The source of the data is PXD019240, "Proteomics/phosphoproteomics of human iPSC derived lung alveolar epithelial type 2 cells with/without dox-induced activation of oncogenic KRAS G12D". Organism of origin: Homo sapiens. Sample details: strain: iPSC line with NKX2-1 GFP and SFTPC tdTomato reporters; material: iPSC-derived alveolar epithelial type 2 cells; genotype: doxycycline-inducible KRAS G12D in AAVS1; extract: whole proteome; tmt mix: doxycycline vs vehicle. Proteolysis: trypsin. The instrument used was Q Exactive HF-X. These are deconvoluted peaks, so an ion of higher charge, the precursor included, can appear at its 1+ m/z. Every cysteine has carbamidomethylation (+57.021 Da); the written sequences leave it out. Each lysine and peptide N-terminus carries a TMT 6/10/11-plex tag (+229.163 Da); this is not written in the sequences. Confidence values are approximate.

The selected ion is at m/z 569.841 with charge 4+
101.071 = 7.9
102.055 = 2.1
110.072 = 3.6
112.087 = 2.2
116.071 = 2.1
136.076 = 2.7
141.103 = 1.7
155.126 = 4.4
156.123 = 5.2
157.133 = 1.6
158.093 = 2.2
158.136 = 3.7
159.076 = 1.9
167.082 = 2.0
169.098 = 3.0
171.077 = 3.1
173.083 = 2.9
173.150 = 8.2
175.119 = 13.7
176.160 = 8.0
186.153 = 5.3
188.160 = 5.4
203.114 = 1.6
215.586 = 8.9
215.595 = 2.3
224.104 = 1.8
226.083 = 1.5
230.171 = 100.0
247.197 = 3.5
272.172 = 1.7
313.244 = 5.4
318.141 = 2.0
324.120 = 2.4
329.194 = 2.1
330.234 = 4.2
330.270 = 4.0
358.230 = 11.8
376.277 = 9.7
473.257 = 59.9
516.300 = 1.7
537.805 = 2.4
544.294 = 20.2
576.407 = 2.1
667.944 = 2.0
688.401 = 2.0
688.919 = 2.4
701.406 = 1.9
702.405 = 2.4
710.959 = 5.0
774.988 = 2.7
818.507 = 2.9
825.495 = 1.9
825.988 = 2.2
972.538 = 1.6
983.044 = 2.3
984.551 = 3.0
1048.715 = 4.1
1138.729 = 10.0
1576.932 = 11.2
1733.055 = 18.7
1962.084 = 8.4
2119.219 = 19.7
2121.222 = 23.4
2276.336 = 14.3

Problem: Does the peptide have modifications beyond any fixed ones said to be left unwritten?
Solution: No, none to report.

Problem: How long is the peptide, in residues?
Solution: It contains 12 residues.

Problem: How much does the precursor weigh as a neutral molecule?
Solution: The calculation (m/z − 1.00728) × 4 returns 2275.335 Da.

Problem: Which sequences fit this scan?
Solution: QDAPSQSENKKK
Probability correct: 0.99

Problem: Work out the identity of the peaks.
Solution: 230.17 = cleaved tag | 473.26 = b2+ | 544.29 = b3+ | 1733.06 = y9+ | 2276.34 = precursor+ | 358.23 = b1+ | 376.28 = y1+ | 101.07 = imm. Q | 710.96 = y6++ | 330.23 = a1+ | 818.51 = y8++ | 774.99 = y7++ | 102.06 = imm. E | 516.30 = a3+

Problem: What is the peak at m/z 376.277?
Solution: Assignment for m/z 376.277: y1+, i.e. the last residue (K), charge 1+.

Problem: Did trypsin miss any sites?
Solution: The count is 2, after K10 and K11.